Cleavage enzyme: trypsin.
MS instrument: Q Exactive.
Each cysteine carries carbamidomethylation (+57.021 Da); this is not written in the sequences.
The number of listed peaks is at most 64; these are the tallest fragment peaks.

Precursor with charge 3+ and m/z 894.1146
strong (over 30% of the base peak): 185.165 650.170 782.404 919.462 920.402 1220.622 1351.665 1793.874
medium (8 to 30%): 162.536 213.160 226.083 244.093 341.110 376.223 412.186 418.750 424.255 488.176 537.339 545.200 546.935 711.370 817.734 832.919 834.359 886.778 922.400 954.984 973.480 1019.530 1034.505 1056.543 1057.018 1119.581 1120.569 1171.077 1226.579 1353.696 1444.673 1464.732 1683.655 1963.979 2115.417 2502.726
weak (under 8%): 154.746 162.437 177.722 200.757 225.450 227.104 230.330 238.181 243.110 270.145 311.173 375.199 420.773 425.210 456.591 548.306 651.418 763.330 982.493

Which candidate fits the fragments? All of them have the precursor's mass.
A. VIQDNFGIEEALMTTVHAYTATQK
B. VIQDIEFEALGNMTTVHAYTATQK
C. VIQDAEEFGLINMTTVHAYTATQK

Answer A: VIQDNFGIEEALMTTVHAYTATQK. Counting the matched b and y ions gives 13 for A, 9 for B and 9 for C.

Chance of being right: 99%
Annotation:
a(2)	185.165
b(2)	213.160
QD internal	244.093
y(3)	376.223
y(5)	548.306
y(6)	711.370
y(7)	782.404
y(15)(2+)	832.919
y(8)	919.462
y(18)-H2O(2+)	973.480
y(18)(2+)	982.493
y(10)	1119.581
y(11)	1220.622
y(12)	1351.665
y(16)	1793.874
y(18)	1963.979